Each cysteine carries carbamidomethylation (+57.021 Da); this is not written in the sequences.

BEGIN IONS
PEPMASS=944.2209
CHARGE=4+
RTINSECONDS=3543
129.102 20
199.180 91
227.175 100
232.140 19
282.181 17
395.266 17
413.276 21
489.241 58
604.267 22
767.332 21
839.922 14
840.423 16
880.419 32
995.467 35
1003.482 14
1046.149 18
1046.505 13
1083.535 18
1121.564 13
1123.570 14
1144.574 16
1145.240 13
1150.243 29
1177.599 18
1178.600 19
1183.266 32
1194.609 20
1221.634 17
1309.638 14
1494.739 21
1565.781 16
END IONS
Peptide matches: {"ILVSLLQANRNEGDDVDKDLAGQDAKDLYDAGEGR": "tentative"}
Fragment assignments: 199.180 (a2), 227.175 (b2), 232.140 (y2), 395.266 (b4-H2O), 413.276 (b4), 489.241 (y5), 604.267 (y6), 767.332 (y7), 880.419 (y8)

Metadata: The sample material stems from Homo sapiens. Sample details: clinical group: histologically normal; time: fetal; material: gut; extract: basic reversed-phase peptide fractionation; method: basic reversed-phase fractionation, LTQ Orbitrap Elite; fraction: 02. The proteins underwent trypsin digestion. Fragmentation was carried out by HCD.